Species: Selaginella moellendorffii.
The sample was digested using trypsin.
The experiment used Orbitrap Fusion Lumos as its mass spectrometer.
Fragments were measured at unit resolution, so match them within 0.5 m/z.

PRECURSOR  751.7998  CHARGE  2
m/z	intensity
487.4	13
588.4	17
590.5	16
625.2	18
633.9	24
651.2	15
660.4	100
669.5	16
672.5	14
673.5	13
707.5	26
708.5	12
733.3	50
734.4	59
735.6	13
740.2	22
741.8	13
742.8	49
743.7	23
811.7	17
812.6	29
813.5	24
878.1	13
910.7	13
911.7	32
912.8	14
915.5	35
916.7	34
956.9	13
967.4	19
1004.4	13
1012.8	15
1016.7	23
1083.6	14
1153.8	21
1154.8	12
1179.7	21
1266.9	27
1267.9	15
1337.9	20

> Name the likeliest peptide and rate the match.
1. DSGC[Carbamidomethyl]AGGFYTYSAF: 99%

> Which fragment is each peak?
487.4 = y4 | 588.4 = y5 | 1012.8 = y9 | 1083.6 = y10 | 915.5 = b9 | 1016.7 = b10 | 1179.7 = b11 | 1266.9 = b12 | 1337.9 = b13 | 742.8 = prec-H2O++ | 1267.9 = b12 isotope

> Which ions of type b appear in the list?
b9, b10, b11, b12 and b13.

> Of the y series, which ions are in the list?
y4, y5, y9 and y10.

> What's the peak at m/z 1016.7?
The peak at m/z 1016.7 comes from b10, that is, the first 10 residues (DSGCAGGFYT), charge 1+.

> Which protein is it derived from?
Chitin-binding type-1 domain-containing protein (SELMODRAFT_443112, D8RYP3), residues 90 to 103.